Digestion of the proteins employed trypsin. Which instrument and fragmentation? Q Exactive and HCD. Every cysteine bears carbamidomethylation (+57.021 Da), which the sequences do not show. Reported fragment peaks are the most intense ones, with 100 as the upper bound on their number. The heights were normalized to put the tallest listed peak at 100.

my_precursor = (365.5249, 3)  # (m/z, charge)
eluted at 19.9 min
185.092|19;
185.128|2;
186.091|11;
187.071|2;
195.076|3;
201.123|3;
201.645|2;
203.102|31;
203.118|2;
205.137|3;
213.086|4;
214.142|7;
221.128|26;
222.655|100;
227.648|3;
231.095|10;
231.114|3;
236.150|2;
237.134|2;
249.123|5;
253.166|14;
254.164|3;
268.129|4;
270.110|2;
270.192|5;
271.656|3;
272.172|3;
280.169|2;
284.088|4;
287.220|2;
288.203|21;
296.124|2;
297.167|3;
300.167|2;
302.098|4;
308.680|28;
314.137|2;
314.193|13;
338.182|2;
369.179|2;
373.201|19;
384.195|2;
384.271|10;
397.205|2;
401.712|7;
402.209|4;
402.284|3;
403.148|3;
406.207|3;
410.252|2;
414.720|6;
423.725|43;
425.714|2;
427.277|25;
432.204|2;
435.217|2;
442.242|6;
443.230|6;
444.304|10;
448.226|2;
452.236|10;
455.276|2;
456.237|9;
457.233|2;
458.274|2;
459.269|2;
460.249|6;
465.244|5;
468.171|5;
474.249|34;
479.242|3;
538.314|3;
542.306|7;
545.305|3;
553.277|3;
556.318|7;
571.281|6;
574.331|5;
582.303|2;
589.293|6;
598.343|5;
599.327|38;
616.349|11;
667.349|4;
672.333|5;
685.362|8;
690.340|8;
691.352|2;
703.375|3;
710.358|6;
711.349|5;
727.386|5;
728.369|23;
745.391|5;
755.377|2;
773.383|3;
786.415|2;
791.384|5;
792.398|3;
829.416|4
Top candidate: FTTEGDLRR
Confidence: confident, 99%
Runners-up: none
Chemical formula: C46H75N15O16; Precursor mass error: +1.1 ppm; Cleavages seen: 6 of 8; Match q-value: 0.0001; Order not shown by the fragments: L7-R9
Fragment ions: y(3) 444.304, y(3)++ 222.655, y(4)++ 280.169, y(5) 616.349, y(5)++ 308.680, y(6) 745.391, y(6)++ 373.201, y(7)++ 423.725, y(8)++ 474.249, b(2) 249.123, y(2)-NH3 314.193, y(3)-NH3 427.277, y(3)-NH3++ 214.142, y(4)-NH3 542.306, y(4)-NH3++ 271.656, y(5)-H2O 598.343, y(5)-NH3 599.327, y(5)-NH3++ 300.167, y(6)-H2O 727.386, y(6)-NH3 728.369, y(7)-NH3 829.416, y(7)-H2O++ 414.720, y(8)-H2O++ 465.244, b(2)-H2O 231.114, a(2) 221.128, TT-H2O internal 185.092, EG internal 187.071, TT internal 203.102, LR internal 270.192, EGD-H2O internal 284.088, EGD internal 302.098, TEGD internal 403.148, GDLR internal 442.242